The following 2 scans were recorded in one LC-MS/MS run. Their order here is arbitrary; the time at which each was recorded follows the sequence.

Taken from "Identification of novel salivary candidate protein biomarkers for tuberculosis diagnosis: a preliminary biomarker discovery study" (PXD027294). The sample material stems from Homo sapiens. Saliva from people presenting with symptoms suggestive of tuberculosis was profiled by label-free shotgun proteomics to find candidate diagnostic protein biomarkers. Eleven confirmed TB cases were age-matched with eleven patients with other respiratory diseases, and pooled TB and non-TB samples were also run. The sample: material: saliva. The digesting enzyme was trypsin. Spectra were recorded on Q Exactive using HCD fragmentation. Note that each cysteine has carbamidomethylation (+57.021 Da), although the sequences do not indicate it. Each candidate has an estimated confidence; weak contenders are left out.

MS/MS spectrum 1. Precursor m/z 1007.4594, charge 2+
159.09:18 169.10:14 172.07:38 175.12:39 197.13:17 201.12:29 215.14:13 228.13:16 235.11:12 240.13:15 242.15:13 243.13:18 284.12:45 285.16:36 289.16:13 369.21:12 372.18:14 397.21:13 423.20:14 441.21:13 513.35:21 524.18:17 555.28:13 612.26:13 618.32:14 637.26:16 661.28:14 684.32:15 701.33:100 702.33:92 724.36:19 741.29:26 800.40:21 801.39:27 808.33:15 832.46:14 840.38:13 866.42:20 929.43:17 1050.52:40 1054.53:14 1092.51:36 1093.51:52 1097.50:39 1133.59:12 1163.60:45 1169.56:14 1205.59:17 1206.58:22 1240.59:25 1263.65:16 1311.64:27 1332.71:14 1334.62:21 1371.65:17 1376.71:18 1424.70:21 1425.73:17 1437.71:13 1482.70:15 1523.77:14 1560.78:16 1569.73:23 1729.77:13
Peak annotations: y1 (175.12), y5 (702.33), y6 (801.39), y8 (1093.51), y9 (1206.58), y11 (1482.70), y12 (1569.73), y13 (1729.77), b1 (172.07), b2 (285.16), b6 (808.33), y5-H2O (684.32), b5-H2O (661.28), int CSFE (524.18), immonium W (159.09)
Candidate: [+43.0058]-QLCSFEIYEVPWEDR [very likely]
RT (min): 79.1

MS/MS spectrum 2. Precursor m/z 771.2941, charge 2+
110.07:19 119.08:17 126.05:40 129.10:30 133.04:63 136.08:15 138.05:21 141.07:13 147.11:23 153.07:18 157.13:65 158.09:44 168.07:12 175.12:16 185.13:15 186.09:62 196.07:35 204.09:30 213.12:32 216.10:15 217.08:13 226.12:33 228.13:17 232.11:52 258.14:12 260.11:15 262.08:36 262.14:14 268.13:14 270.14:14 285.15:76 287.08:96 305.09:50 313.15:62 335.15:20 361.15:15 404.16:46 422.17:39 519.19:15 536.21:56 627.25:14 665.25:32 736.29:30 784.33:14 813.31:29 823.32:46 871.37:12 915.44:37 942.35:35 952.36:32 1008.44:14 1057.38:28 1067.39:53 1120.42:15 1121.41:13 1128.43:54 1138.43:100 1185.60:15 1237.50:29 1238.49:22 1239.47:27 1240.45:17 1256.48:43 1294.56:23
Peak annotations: y1 (147.11), y2 (262.14), y3 (422.17), y4 (536.21), y5 (665.25), y6 (736.29), y7 (823.32), y8 (952.36), y9 (1067.39), y10 (1138.43), y11 (1237.50), b2 (305.09), b3 (404.16), b10 (1120.42), y1-H2O (129.10), y4-NH3 (519.19), y10-NH3 (1121.41), b2-H2O (287.08), immonium C(cam) (133.04)
Candidate: [+43.0058]-TCVADESAENCDK [very likely]
RT (min): 22.2